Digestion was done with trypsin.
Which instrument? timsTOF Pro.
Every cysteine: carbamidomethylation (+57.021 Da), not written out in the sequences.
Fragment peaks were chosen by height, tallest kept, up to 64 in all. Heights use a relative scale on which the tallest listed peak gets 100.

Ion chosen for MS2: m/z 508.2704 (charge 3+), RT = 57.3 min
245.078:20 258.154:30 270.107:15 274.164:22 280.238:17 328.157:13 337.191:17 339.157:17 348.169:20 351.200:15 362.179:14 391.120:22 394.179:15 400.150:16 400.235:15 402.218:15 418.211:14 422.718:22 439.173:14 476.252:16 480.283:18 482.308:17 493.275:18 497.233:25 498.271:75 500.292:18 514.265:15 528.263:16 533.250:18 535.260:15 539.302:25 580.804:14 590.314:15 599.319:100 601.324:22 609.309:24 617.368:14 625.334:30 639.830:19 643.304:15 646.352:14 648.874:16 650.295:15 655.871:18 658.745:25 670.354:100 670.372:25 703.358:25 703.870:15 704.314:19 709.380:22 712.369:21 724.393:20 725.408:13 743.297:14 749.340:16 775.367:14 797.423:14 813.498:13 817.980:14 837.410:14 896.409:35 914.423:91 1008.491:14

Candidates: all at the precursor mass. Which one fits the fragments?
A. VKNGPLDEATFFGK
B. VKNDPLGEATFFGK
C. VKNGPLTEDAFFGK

Option A.

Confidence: 99%
Assignments: 599.319 = y5; 670.354 = y6; 914.423 = y8; 498.271 = y4; 896.409 = y8-H2O; 703.358 = y13-H2O²⁺; 712.369 = y13²⁺; 724.393 = b7; 351.200 = y3; 514.265 = y9²⁺; 1008.491 = b10-NH3; 418.211 = b8-H2O²⁺